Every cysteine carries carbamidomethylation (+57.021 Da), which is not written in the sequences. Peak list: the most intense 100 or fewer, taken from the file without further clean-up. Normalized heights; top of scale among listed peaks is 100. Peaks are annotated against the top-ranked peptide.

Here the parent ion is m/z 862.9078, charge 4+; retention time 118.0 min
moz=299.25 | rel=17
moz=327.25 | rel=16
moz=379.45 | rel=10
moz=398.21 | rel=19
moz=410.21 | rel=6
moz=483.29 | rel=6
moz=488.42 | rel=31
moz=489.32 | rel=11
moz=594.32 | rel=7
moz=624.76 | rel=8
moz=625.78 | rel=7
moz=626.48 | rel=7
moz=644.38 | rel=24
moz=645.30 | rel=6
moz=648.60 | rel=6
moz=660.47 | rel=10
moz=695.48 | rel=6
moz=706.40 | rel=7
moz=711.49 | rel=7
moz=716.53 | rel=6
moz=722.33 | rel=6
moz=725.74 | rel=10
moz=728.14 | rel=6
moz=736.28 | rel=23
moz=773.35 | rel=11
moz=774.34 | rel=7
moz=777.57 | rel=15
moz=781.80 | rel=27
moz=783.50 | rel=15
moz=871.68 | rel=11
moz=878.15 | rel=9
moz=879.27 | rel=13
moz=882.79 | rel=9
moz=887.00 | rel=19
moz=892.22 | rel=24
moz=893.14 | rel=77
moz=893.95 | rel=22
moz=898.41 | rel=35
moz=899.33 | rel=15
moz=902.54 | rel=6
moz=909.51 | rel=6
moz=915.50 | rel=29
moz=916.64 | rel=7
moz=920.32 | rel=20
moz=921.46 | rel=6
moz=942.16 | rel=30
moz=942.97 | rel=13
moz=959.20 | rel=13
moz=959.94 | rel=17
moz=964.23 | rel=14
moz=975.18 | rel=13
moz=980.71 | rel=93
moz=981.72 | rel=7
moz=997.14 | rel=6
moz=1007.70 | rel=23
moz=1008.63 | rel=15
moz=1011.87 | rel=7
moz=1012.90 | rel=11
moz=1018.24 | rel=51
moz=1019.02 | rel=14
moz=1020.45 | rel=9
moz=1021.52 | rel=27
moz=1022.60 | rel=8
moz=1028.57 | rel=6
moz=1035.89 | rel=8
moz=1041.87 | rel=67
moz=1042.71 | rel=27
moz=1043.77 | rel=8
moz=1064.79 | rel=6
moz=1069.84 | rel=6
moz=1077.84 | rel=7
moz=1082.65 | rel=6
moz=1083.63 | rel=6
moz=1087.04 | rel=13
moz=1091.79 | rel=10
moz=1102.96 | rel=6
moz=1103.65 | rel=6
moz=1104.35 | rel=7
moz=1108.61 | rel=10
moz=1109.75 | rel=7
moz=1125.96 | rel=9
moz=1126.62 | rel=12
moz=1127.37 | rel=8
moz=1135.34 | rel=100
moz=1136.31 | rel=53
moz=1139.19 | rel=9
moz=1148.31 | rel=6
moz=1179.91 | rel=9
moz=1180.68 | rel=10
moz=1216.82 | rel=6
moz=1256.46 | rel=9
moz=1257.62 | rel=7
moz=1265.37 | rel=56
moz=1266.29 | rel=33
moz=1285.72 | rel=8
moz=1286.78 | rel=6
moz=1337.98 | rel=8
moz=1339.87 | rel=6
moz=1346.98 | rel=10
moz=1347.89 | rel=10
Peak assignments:
m/z 299.25: a2
m/z 327.25: b2
m/z 379.45: y7++
m/z 398.21: b3
m/z 488.42: y4
m/z 489.32: y4 iso1
m/z 626.48: b5
m/z 660.47: y6
m/z 773.35: b6
m/z 774.34: b6 iso1
m/z 879.27: y16++
m/z 893.14: y25+++
m/z 898.41: b24+++
m/z 915.50: b16++
m/z 920.32: b7
m/z 921.46: b7 iso1
m/z 964.23: y18++
m/z 1007.70: y19++
m/z 1018.24: y28+++
m/z 1021.52: y9
m/z 1022.60: y9 iso1
m/z 1041.87: y29+++
m/z 1108.61: y10
m/z 1109.75: y10 iso1
m/z 1135.34: y22++
m/z 1180.68: b9
m/z 1216.82: y23++
m/z 1265.37: y24++
m/z 1346.98: b24++
Candidate: YYALDM(+15.99)FPYPSASGLHVGHM(+15.99)ASYTPGDIISR
Est. probability: 99%
Other contenders: none in contention
Theoretical neutral mass: 3447.5904 Da
Backbone bonds with an ion: 16 of 30
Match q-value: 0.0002
Species: Bdellovibrio bacteriovorus
Neutral mass: 3447.602 Da
Order not shown by the fragments: L4-D5, P10-A12, G14-L15, V17-A21, Y23-T24, G26-D27, I28-R31

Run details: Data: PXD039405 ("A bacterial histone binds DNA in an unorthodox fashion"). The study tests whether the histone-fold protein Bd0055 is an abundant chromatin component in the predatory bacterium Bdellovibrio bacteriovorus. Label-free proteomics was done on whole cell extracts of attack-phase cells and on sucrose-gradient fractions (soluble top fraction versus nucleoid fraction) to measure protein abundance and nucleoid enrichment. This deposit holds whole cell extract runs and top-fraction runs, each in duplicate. Whole cell extracts or sucrose-gradient fractions digested with LysC/trypsin (iST PreOmics kit); nano-LC C18 with DMSO/formic acid gradients; data-dependent positive mode on Q Exactive (HCD) or LTQ Orbitrap Velos (CID); MaxQuant label-free quantification. Experimental condition: organism: Bdellovibrio bacteriovorus; material: cells; extract: sucrose gradient top fraction (soluble cytosolic proteins); method: LTQ Orbitrap Velos, CID, 120 min stepped gradient. Peptides were generated by digestion with trypsin. Which fragmentation method? CID. Low-resolution MS/MS; allow 0.5 m/z on fragment masses.